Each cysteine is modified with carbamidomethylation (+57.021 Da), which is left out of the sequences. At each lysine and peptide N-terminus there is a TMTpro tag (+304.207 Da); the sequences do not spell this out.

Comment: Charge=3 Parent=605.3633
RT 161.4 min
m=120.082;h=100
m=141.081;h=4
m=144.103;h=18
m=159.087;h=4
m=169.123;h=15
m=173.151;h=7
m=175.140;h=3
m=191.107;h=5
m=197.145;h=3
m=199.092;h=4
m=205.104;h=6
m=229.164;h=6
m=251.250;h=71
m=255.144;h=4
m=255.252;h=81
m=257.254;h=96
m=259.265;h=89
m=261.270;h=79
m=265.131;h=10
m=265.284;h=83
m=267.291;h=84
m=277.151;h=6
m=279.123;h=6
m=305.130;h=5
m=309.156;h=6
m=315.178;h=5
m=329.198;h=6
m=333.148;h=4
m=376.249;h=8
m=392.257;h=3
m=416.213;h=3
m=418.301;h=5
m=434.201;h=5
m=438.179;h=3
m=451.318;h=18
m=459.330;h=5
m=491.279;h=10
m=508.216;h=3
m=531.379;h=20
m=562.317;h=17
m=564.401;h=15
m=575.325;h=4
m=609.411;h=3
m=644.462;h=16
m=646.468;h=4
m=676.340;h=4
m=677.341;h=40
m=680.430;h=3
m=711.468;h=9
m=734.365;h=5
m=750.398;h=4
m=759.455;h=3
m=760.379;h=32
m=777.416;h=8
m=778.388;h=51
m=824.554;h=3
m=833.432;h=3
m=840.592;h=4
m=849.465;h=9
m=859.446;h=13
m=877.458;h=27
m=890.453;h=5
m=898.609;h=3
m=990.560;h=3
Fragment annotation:
120.082 → immonium F
376.249 → b1+
451.318 → y1+
491.279 → b2+
562.317 → b3+
564.401 → y2+
677.341 → b4+
711.468 → y3+
750.398 → a5+
760.379 → b5-H2O+
778.388 → b5+
824.554 → y4+
849.465 → a6+
859.446 → b6-H2O+
877.458 → b6+
Top candidate: ADADTVLLFLK, 90%
Mods: only the fixed ones
Molecular formula: C72[13C]14H142N14[15N]4O23
Error: -9.1 ppm
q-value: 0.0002
Taxon: Cricetulus griseus
Order taken from the database: none

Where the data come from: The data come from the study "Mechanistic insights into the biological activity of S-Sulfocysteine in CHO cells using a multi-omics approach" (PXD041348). In terms of species, the sample is from Cricetulus griseus. The protease here was trypsin. Acquisition was done on timsTOF Pro.